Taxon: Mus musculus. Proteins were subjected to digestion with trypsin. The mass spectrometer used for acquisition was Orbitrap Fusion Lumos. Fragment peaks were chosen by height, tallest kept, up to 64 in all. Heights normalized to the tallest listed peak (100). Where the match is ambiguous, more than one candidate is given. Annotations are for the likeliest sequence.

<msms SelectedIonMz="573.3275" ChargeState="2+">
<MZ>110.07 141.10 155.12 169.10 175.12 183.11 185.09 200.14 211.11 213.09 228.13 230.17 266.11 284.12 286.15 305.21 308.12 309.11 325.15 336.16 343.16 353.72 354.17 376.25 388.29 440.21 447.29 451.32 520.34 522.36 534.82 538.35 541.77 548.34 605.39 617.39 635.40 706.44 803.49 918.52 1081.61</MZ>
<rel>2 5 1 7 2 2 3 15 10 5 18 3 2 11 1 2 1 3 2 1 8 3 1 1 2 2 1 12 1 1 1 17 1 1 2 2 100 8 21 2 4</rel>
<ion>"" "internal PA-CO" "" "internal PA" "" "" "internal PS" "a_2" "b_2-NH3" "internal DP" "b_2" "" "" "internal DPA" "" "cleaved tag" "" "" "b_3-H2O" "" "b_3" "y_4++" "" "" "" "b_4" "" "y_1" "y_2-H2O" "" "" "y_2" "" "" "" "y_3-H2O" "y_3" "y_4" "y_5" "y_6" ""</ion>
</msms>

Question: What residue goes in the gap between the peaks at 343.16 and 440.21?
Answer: The interval measures 97.05 and matches proline (P), residue mass 97.05.

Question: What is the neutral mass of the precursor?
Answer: Applying (m/z − 1.00728) × 2 yields 1144.640 Da.

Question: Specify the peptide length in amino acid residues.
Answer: It has 8 residues.

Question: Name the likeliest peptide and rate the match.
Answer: NLDPAPSK[TMTpro]
Certainty: 99%

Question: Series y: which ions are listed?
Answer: y1, y2, y3, y4, y5 and y6.

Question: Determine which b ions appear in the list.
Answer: b2, b3 and b4.